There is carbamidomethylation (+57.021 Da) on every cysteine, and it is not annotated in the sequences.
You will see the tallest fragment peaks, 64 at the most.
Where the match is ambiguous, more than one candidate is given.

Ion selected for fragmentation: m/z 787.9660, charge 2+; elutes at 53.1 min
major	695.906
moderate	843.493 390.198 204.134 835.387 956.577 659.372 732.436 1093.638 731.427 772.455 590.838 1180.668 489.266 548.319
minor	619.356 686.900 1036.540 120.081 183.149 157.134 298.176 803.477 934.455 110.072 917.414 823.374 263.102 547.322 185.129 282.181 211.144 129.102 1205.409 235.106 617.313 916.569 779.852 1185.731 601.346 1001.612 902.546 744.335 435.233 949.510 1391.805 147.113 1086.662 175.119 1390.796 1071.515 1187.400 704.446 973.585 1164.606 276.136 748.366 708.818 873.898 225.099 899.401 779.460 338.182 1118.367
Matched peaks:
- 147.113: y1
- 204.134: y2
- 390.198: y4
- 489.266: y5
- 659.372: y7
- 772.455: y8
- 843.493: y9
- 956.577: y10
- 1093.638: y11
- 547.322: y11²⁺
- 1180.668: y12
- 590.838: y12²⁺
- 1390.796: y14
- 695.906: y14²⁺
- 731.427: y15²⁺
- 185.129: b2
- 282.181: b3
- 619.356: b6
- 732.436: b7
- 803.477: b8
- 916.569: b9
- 973.585: b10
- 1086.662: b11
- 1185.731: b12
- 129.102: y1-H2O
- 686.900: y14-H2O²⁺
- 601.346: b6-H2O
- 157.134: a2
- 704.446: a7
- 779.460: precursor-NH3²⁺
- 183.149: int. PL-CO
- 211.144: int. PL
- 225.099: int. SH
- 298.176: int. PLS
- 338.182: int. LSH
- 435.233: int. PLSH
- 548.319: int. PLSHL
- 110.072: immonium H
- 1391.805: y14 isotope
Peptide call: LAPLSHLALGLVGEGK 99%
Modifications: none
Formula: C72H123N19O20
Theoretical neutral mass: 1573.9192 Da
Error: -1.1 ppm
Share of listed intensity explained: 76%
Backbone bonds with an ion: 14 of 15
Source protein: Histidine ammonia-lyase (HAL, P42357)
Taxon: Homo sapiens
Order not fixed by the main ion series: G13-E14

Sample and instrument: Derived from Homo sapiens. Fragmented by HCD.